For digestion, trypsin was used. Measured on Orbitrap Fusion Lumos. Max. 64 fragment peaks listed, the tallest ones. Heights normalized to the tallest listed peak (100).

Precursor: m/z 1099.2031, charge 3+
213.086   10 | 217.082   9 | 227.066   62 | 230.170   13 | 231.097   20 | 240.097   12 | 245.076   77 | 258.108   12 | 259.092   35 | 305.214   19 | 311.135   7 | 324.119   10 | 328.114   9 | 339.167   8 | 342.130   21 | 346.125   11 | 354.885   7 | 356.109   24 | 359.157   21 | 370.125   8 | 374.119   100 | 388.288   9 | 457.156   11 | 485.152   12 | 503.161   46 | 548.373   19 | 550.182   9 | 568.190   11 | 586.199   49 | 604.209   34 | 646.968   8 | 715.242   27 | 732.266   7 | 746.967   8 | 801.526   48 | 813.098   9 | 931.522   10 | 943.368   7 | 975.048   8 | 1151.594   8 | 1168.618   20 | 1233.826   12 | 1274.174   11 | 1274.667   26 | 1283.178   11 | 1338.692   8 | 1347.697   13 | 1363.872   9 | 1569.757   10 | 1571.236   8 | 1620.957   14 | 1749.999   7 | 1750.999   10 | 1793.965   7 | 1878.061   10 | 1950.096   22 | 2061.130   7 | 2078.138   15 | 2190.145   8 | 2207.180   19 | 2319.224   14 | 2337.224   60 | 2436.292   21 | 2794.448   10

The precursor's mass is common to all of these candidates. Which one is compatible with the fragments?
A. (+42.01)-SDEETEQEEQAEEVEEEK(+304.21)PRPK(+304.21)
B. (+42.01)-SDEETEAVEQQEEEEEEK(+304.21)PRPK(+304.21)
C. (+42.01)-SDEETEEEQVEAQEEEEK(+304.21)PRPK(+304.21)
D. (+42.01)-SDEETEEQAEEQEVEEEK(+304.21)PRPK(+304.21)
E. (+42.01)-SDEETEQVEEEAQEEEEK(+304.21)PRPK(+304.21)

E, peptide (+42.01)-SDEETEQVEEEAQEEEEK(+304.21)PRPK(+304.21).

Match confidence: 0.99
What each peak is: 548.373 is y(2) | 801.526 is y(4) | 1233.826 is y(5) | 1620.957 is y(8) | 1749.999 is y(9) | 1878.061 is y(10) | 975.048 is y(11)^2+ | 2078.138 is y(12) | 2207.180 is y(13) | 1168.618 is y(14)^2+ | 245.076 is b(2) | 374.119 is b(3) | 503.161 is b(4) | 604.209 is b(5) | 2190.145 is y(13)-NH3 | 227.066 is b(2)-H2O | 356.109 is b(3)-H2O | 485.152 is b(4)-H2O | 586.199 is b(5)-H2O | 715.242 is b(6)-H2O | 217.082 is a(2) | 346.125 is a(3) | 213.086 is int ET-H2O | 231.097 is int ET | 240.097 is int EQ-H2O | 258.108 is int EQ | 259.092 is int EE | 359.157 is int TEQ | 305.214 is cleaved tag | 1750.999 is y(9) isotope